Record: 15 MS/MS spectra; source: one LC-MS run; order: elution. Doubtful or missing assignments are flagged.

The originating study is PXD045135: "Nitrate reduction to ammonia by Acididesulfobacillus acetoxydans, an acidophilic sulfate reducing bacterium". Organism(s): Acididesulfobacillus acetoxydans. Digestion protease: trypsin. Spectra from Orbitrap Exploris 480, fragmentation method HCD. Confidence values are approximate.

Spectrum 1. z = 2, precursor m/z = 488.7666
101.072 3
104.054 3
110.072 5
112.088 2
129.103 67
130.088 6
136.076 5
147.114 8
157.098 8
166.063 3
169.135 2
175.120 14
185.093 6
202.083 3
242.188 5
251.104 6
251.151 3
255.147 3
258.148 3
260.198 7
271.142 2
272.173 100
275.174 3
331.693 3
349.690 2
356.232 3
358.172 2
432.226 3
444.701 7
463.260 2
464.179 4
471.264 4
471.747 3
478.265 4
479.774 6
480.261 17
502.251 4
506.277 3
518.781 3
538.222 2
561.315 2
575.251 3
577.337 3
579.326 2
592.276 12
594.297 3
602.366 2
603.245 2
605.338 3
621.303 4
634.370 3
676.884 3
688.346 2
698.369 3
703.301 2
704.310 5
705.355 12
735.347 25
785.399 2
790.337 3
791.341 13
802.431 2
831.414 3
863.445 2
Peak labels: y2 at 272.173, y6 at 735.347, y1 at 175.120, b6 at 705.355, b2 at 242.188, y5 at 621.303, internal-NSFD at 464.179, y7^2+ at 432.226, b3 at 356.232, y2-NH3 at 255.147, y7 at 863.445, immonium R-NH3 at 112.088
Interpretation: IKNSFDPR
Assignment confidence: very high, 99%
Formula: C43H69N13O13
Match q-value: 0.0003
Neutral mass: 975.519 Da
Order not shown by the fragments: S4-D6

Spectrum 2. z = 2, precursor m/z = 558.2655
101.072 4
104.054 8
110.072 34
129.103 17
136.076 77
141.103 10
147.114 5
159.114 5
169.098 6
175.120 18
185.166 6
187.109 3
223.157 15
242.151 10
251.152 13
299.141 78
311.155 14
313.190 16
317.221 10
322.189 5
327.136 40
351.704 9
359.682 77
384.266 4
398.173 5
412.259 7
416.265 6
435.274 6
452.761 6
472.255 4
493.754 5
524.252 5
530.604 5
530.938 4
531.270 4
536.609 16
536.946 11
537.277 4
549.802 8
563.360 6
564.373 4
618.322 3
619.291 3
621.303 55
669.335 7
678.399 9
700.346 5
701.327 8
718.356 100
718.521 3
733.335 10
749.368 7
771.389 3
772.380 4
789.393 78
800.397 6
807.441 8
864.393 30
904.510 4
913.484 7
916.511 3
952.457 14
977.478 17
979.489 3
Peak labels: y6 at 718.356, y7 at 789.393, a2 at 299.141, y6^2+ at 359.682, immonium Y at 136.076, y5 at 621.303, b2 at 327.136, y1 at 175.120, y8 at 952.457, y5^2+ at 311.155, internal-AP-CO at 141.103, y6-NH3 at 701.327, internal-AP at 169.098, b3 at 398.173, y4 at 524.252, y6-H2O at 700.346, y7-H2O at 771.389
Interpretation: YYAPPYGER
Assignment confidence: very high, 99%
Formula: C53H70N12O15
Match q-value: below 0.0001
Neutral mass: 1114.516 Da
Order not shown by the fragments: Y6-E8
Likely also present: RVESM[Oxidation]NMEDKIFR, charge 3, m/z 557.61; its peaks: y2 at 322.189, y3 at 435.274, b4 at 472.255, b5 at 619.291, y5 at 678.399, b6 at 733.335, y6 at 807.441

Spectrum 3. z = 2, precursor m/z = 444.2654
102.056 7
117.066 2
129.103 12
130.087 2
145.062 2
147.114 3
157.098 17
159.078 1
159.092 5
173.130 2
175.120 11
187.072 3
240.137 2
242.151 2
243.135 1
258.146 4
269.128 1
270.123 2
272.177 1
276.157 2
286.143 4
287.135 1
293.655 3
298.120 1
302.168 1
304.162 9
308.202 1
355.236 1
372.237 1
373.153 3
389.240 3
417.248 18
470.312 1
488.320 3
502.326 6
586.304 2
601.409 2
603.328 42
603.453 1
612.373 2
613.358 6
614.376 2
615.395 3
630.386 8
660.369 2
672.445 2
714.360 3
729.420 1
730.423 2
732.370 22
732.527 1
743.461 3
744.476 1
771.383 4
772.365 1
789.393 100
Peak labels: y1-H2O at 129.103, y5 at 630.386, immonium E at 102.056, y5-NH3 at 613.358, y4 at 502.326, b3 at 258.146, y1 at 147.114, y6 at 743.461, y3 at 389.240, b3-H2O at 240.137, b2 at 145.062, a2 at 117.066, b6 at 612.373, y2 at 276.157, y1-NH3 at 130.087, y6^2+ at 372.237
Interpretation: GSIQLLEK
Assignment confidence: high, 90%
Formula: C39H70N10O13
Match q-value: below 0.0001
Neutral mass: 886.516 Da
Order not shown by the fragments: G1-S2
Likely also present: VGEWIER, charge 2, m/z 444.73; its peaks: b2 at 157.098, y1 at 175.120, b3 at 286.143, y2 at 304.162, y3 at 417.248, y4 at 603.328, y5 at 732.370, y6 at 789.393

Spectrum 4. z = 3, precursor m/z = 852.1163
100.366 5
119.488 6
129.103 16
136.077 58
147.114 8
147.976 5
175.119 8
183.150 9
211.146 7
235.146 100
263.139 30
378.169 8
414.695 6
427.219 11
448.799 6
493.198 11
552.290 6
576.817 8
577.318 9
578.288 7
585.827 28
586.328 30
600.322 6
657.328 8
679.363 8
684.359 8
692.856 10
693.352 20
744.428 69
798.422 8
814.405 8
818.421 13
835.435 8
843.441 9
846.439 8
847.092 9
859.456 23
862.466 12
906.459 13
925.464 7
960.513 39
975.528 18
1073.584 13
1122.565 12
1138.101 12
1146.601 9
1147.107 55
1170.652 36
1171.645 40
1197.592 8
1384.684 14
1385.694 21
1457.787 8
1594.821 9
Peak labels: a2 at 235.146, y7 at 744.428, immonium Y at 136.077, y11 M+1 at 1171.645, y9 at 960.513, y11 at 1170.652, y11^2+ M+1 at 586.328, b2 at 263.139, y11^2+ at 585.827, y8 at 859.456, b13 M+1 at 1385.694, y1-H2O at 129.103, b13 at 1384.684, y10 at 1073.584, y22-NH3^2+ at 1138.101, b4 at 493.198, internal-PLTD at 427.219, b13^2+ at 692.856, b15 at 1594.821, internal-PL-CO at 183.150, y11-NH3^2+ at 577.318, y22^2+ at 1146.601, y11-H2O^2+ at 576.817, b12^2+ at 657.328, precursor-NH3^3+ at 846.439, y1 at 147.114, b3 at 378.169, internal-PL at 211.146, b10^2+ at 578.288
Interpretation: YVDDINLKHGASAPLTDPTTQAVK
Assignment confidence: high, 90%
Formula: C112H180N30O38
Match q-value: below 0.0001
Neutral mass: 2553.327 Da
Order not shown by the fragments: Y1-V2, I5-G10, A11-S12, P18-V23

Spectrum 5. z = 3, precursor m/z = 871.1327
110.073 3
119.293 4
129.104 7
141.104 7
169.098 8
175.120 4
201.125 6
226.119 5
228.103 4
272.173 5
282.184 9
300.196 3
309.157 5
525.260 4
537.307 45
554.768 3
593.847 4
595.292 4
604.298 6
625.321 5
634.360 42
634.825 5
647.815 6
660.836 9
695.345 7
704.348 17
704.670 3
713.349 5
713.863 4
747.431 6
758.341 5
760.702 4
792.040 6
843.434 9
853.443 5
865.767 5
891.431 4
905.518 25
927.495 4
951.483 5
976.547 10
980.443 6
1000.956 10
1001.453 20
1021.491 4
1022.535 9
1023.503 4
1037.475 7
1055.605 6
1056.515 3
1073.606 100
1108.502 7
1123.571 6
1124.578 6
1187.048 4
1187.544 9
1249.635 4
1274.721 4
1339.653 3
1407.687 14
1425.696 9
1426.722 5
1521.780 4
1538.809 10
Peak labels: y11 at 1073.606, y5 at 537.307, y6 at 634.360, y9 at 905.518, b16-H2O^2+ at 704.348, b16-H2O at 1407.687, b17 at 1538.809, y10 at 976.547, b3-H2O at 282.184, b16 at 1425.696, b11 at 1022.535, b15-H2O^2+ at 660.836, internal-PA at 169.098, y1-H2O at 129.104, internal-PA-CO at 141.104, b2 at 201.125, y11-H2O at 1055.605, b12 M+1 at 1124.578, y7 at 747.431, b12 at 1123.571, b10 at 951.483, b14-H2O^2+ at 625.321, internal-AGP at 226.119, b16^2+ at 713.349, y27^2+ at 1249.635, y12^2+ at 593.847, b3 at 300.196, immonium H at 110.073
Interpretation: ISVAGPTHTSATGSASLPAGTLPYGGIK
Assignment confidence: high, 90%
Formula: C115H187N31O38
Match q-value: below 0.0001
Neutral mass: 2610.376 Da
Order not shown by the fragments: A4-S10, G13-S16, G20-T21, Y24-K28

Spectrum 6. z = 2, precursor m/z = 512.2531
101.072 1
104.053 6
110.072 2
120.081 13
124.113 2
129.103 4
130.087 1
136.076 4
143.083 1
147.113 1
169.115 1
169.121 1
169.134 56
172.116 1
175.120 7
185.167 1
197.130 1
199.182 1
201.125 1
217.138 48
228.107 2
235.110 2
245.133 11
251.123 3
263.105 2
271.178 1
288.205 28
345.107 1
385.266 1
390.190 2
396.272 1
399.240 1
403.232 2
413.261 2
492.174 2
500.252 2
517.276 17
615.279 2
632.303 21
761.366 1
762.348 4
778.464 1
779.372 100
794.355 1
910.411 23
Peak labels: y6 at 779.372, a2 at 217.138, y2 at 288.205, y7 at 910.411, y5 at 632.303, y4 at 517.276, immonium F at 120.081, b2 at 245.133, y1 at 175.120, immonium M at 104.053, y6-NH3 at 762.348, internal-FDND at 492.174, y5-NH3 at 615.279, y6^2+ at 390.190, internal-FD-CO at 235.110, y3 at 403.232, internal-FD at 263.105, y4-NH3 at 500.252, internal-DND at 345.107, y2-NH3 at 271.178, y6-H2O at 761.366
Interpretation: LMFDNDLR
Assignment confidence: very high, 99%
Formula: C44H70N12O14S
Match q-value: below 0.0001
Neutral mass: 1022.492 Da
Order not shown by the fragments: none

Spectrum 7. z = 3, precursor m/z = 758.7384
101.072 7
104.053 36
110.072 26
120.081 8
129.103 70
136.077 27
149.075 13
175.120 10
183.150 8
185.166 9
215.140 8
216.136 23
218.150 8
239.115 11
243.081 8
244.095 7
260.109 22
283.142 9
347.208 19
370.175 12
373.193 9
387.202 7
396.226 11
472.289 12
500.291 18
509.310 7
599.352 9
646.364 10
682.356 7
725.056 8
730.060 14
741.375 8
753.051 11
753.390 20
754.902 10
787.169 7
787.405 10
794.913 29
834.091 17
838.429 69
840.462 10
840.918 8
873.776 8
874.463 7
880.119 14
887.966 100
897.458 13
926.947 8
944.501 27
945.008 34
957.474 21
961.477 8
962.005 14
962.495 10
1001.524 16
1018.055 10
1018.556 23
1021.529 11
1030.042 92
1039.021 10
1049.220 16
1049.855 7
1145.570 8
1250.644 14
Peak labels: y16^2+ at 887.966, y19^2+ at 1030.042, y15^2+ at 838.429, y17^2+ M+1 at 945.008, y14^2+ at 794.913, y17^2+ at 944.501, b2 at 216.136, y3 at 347.208, b5 at 500.291, y18^2+ at 1001.524, b4-NH3 at 370.175, a5 at 472.289, y19-NH3^2+ at 1021.529, y1 at 175.120, b6 at 599.352, immonium F at 120.081, b4 at 387.202, internal-GAD at 244.095
Interpretation: SKGNIVSPEEIINRFGADTAR
Assignment confidence: high, 90%
Formula: C97H160N30O33
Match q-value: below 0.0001
Neutral mass: 2273.193 Da
Order not shown by the fragments: S1-K2, P8-D18, T19-A20

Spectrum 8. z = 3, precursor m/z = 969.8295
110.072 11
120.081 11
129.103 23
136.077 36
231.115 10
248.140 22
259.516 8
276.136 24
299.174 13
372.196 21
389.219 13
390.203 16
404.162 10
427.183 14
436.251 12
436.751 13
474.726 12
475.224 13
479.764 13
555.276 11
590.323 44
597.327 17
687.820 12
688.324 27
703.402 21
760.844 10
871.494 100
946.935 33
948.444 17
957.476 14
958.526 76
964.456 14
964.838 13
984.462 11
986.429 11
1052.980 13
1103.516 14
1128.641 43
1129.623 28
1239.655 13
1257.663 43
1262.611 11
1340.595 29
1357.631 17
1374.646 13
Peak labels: y8 at 871.494, y9 at 958.526, y5 at 590.323, y12 at 1257.663, y11 at 1128.641, immonium Y at 136.077, b6-NH3 at 688.324, b2 at 276.136, y1-H2O at 129.103, a2 at 248.140, y6 at 703.402, b3-NH3 at 372.196, internal-PAISID at 597.327, b12-NH3 at 1357.631, b8 at 948.444, y3 at 390.203, internal-PDVD at 427.183, b12 at 1374.646, y8^2+ M+1 at 436.751, b3 at 389.219, y12-H2O at 1239.655, y9^2+ at 479.764, b8^2+ M+1 at 475.224, internal-LGQ at 299.174, b12^2+ at 687.820, y8^2+ at 436.251, b8^2+ at 474.726, immonium F at 120.081, b13-NH3^2+ at 760.844
Interpretation: QFLGQMDKPDVDYIEGLSPAISIDQK
Assignment confidence: high, 90%
Formula: C129H203N31O43S
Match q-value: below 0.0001
Neutral mass: 2906.467 Da
Order not shown by the fragments: Q1-F2, G4-K8, P9-D12, Y13-I14, G16-L17, P19-A20, S22-I23, D24-K26

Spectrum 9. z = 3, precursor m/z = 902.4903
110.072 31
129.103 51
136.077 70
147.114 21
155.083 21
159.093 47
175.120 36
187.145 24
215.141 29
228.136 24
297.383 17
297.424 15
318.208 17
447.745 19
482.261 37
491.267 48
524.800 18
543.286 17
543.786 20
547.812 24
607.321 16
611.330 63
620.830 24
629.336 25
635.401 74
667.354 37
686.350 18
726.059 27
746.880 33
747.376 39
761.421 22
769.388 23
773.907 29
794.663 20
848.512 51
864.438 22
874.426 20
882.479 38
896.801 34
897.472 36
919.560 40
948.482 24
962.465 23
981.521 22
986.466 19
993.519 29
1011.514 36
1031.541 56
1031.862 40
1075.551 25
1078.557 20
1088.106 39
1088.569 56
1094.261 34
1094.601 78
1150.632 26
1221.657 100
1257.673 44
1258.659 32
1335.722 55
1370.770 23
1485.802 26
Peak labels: y10 at 1221.657, b10 at 1094.601, immonium Y at 136.077, y10^2+ at 611.330, y11 at 1335.722, y1-H2O at 129.103, b9^2+ at 491.267, b11 at 1257.673, y7 at 882.479, b9-H2O^2+ at 482.261, b6 at 667.354, y8 at 1011.514, y15-H2O^2+ at 897.472, precursor-NH3^3+ at 896.801, immonium H at 110.072, y8-H2O at 993.519, b11^2+ at 629.336, b10^2+ at 547.812, internal-NI at 228.136, b11-NH3^2+ at 620.830, b12 at 1370.770, y6 at 769.388, b9 at 981.521, y1 at 147.114, b8^2+ at 447.745
Interpretation: GREPNIINSLYLNPLELEEHNLK
Assignment confidence: high, 90%
Formula: C120H193N33O38
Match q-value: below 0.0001
Neutral mass: 2704.449 Da
Order not shown by the fragments: G1-I6, I7-N8, P14-L15, E18-L22

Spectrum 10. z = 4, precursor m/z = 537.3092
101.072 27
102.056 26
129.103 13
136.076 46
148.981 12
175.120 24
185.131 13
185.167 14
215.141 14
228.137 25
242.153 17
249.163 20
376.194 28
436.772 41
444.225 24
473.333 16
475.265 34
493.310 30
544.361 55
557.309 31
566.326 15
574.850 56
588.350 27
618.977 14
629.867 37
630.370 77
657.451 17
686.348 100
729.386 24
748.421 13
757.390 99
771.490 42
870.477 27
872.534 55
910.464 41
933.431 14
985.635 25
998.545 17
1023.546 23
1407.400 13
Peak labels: b6 at 686.348, b7 at 757.390, y11-NH3^2+ at 630.370, y10^2+ at 574.850, y8 at 872.534, y5 at 544.361, immonium Y at 136.076, y7 at 771.490, y8^2+ at 436.772, y11-H2O^2+ at 629.867, b5 at 557.309, y9^2+ at 493.310, b8 at 870.477, immonium Q at 101.072, immonium E at 102.056, y9 at 985.635, internal-NL at 228.137, b4 at 444.225, y1 at 175.120, b9 at 998.545, y6 at 657.451, internal-LQ at 242.153, y4 at 473.333, y10-NH3^2+ at 566.326, internal-TL at 215.141, internal-AL at 185.131
Interpretation: RGETLEALQYLTNLAVAKR
Assignment confidence: very high, 99%
Formula: C94H160N28O29
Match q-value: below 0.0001
Neutral mass: 2145.208 Da
Order not shown by the fragments: R1-T4, V16-K18

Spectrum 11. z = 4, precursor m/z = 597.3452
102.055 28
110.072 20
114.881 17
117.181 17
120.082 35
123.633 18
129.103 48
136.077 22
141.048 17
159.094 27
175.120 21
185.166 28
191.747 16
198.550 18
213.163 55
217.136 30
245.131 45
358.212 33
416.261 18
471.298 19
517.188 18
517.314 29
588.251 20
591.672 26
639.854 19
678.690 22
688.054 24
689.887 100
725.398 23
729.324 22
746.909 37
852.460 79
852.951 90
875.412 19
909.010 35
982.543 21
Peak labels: y12^2+ at 689.887, y15^2+ at 852.460, b2 at 213.163, internal-PF at 245.131, y13^2+ at 746.909, y16^2+ at 909.010, immonium F at 120.082, internal-PF-CO at 217.136, y5 at 517.314, a2 at 185.166, immonium E at 102.055, immonium W at 159.094, y19^3+ at 725.398, y1 at 175.120, y17^2+ at 982.543, internal-IPFL at 471.298, y4 at 416.261
Interpretation: LVIPFLPNNPPRWPEVTAAVR
Assignment confidence: high, 90%
Formula: C113H176N30O27
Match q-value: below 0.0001
Neutral mass: 2385.352 Da
Order not shown by the fragments: L1-V2, I3-P4, P7-N8, P10-V16, A18-V20

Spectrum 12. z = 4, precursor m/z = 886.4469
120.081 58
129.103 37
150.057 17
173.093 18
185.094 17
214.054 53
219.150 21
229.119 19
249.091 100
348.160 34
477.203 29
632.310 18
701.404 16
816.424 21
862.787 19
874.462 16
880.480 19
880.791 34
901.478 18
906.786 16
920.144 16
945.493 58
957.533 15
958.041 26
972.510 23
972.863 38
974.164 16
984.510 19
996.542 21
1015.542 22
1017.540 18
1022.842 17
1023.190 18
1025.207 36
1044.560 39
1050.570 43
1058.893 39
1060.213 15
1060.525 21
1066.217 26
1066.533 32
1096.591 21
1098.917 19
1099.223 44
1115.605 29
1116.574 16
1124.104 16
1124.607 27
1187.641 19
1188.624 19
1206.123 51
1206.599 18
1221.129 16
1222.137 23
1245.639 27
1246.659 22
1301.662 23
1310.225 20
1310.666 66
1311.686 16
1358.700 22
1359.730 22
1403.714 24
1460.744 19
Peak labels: b2 at 249.091, immonium F at 120.081, y8 at 945.493, y20^2+ at 1050.570, y9 at 1044.560, y1-H2O at 129.103, b3 at 348.160, y10 at 1115.605, b4 at 477.203, y23^2+ at 1245.639, y21^2+ M+1 at 1124.607, y18^2+ M+1 at 958.041, y24-NH3^2+ at 1301.662, y13 at 1358.700, b2-CH4SO at 185.094, y28^3+ at 1022.842, y21^2+ at 1124.104, y25^3+ at 906.786, y18^2+ at 957.533
Interpretation: TM[Oxidation]VEFNSVEDQFADLEKGKTAAAVEDELAQLK
Assignment confidence: high, 90%
Formula: C153H244N38O56S
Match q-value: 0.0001
Neutral mass: 3541.758 Da
Order not shown by the fragments: T1-M2, F5-S7, V8-E9, D10-Q11, A13-D14, L15-K19, T20-A22, E25-K32

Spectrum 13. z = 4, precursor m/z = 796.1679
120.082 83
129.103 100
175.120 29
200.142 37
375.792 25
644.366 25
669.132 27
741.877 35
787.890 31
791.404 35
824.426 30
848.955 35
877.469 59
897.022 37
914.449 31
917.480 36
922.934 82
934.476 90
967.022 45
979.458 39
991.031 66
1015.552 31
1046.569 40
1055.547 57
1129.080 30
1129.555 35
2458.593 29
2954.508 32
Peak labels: y1-H2O at 129.103, y16^2+ at 934.476, immonium F at 120.082, y17^2+ at 991.031, y15^2+ at 877.469, y18^2+ at 1055.547, y12^2+ at 741.877, y14^2+ at 848.955, b8 at 824.426, y19^2+ at 1129.080
Interpretation: IAKENPGNTFEINGTLEYEAQRAVELFK
Assignment confidence: high, 90%
Formula: C142H221N37O46
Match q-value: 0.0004
Neutral mass: 3180.642 Da
Order not shown by the fragments: I1-N8, T15-L16, E17-K28

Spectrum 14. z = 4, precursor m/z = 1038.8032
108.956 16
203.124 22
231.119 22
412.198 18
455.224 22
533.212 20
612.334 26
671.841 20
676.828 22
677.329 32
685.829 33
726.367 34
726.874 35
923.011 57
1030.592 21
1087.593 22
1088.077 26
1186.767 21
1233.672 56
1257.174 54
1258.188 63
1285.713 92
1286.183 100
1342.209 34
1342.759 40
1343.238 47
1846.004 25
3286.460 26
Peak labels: y17^2+ at 923.011, y11 at 1233.672, y23^2+ at 1257.174, b14-H2O^2+ M+1 at 726.874, b14-H2O^2+ at 726.367, y25^2+ at 1342.209, b13^2+ at 685.829, b13-NH3^2+ at 677.329, internal-PDGTKL at 612.334, a2 at 203.124, b2 at 231.119, b13-H2O^2+ at 676.828, y20^2+ at 1087.593
Interpretation: MVGPDEVKDGQITVIGPELDTIPDGTKLPLGIMVDIYGR
Assignment confidence: low, 60%
Neutral mass: 4151.184 Da

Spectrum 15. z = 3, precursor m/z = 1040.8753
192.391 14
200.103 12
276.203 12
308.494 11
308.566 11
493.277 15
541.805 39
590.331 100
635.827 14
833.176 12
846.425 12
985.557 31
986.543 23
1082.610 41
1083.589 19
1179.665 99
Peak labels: y12^2+ at 590.331, y12 at 1179.665, y11 at 1082.610, y11^2+ at 541.805, y10 at 985.557, y10^2+ at 493.277, b8 at 846.425, b2 at 200.103
Interpretation: AQASFLNNPMLTLEYFTPPPFGPLAAGQK
Assignment confidence: low, 60%
Neutral mass: 3119.604 Da